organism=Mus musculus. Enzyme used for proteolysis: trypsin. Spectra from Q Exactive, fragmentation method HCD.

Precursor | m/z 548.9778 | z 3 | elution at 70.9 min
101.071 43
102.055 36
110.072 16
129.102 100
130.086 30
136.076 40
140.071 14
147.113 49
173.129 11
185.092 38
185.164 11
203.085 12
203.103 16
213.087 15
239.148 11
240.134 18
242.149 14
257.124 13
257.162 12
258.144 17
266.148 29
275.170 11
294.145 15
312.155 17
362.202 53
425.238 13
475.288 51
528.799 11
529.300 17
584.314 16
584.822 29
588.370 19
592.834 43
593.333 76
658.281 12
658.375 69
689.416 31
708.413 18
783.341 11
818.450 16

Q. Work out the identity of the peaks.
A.
* 101.071 = imm. Q
* 102.055 = a1
* 129.102 = y1-H2O
* 130.086 = y1-NH3
* 147.113 = y1
* 203.103 = a2
* 213.087 = b2-H2O
* 242.149 = int. LQ
* 257.124 = int. QQ
* 257.162 = y2-H2O
* 258.144 = y2-NH3
* 275.170 = y2
* 312.155 = b3-H2O
* 362.202 = y3
* 425.238 = b4-H2O
* 475.288 = y4
* 528.799 = y9-H2O^2
* 529.300 = y9-NH3^2
* 588.370 = y5
* 592.834 = y10-H2O^2
* 593.333 = y10-NH3^2
* 658.375 = y11^2
* 689.416 = y6
* 818.450 = y7

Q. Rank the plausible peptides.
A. ETVLQQKETILSQK
Posterior probability: 99%

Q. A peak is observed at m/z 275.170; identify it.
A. m/z 275.170 corresponds to y2, i.e. the last 2 residues (QK), charge 1+.

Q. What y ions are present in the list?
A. y1, y2, y3, y4, y5, y6, y7 and y11.